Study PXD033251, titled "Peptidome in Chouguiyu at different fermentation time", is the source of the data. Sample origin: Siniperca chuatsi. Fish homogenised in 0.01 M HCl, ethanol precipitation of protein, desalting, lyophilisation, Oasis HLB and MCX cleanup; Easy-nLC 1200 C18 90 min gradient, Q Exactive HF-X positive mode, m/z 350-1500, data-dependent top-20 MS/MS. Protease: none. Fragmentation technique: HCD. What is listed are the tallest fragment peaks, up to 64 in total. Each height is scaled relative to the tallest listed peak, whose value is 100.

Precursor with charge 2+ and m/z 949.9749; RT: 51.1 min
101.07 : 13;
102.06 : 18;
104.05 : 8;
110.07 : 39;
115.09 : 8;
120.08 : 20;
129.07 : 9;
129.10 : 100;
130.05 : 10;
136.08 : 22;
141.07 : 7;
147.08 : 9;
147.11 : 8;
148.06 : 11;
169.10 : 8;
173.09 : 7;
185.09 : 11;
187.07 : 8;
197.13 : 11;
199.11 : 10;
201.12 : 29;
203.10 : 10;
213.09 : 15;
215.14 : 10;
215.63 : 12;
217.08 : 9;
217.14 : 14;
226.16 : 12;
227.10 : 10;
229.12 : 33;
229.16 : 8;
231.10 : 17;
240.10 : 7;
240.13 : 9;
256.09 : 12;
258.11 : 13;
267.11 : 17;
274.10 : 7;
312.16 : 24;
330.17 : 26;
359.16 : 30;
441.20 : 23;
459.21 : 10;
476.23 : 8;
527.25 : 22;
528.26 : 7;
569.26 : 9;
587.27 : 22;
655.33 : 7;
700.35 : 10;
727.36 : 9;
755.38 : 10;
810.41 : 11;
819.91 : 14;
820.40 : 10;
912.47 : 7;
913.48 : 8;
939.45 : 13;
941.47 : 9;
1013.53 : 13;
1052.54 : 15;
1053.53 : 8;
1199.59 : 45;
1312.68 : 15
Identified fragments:
ion	m/z
immonium Q	101.07
immonium E	102.06
immonium H	110.07
y1-H2O	130.05
y1	148.06
internal GE	187.07
internal LT-H2O	197.13
a2	201.12
internal TE-CO	203.10
internal TE-H2O	213.09
internal LT	215.14
b2	229.12
internal TE	231.10
internal EQ-H2O	240.10
internal EQ	258.11
internal HE	267.11
b3-H2O	312.16
b3	330.17
internal TEQ	359.16
b4-H2O	441.20
b4	459.21
y4	527.25
b5-H2O	569.26
b5	587.27
b6	700.35
y6	727.36
b14²⁺	755.38
b15²⁺	819.91
y8	912.47
y8 M+1	913.48
y9	1013.53
y11	1199.59
y12	1312.68
Suggested sequence: DLTEQIGETGKSIHELE 0.99
Modified residues: none
Theoretical neutral mass: 1897.9269 Da
Error: +4.4 ppm
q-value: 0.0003
Measured neutral mass: 1897.935 Da
Order not shown by the fragments: D1-L2, G7-E8, G10-K11, S12-I13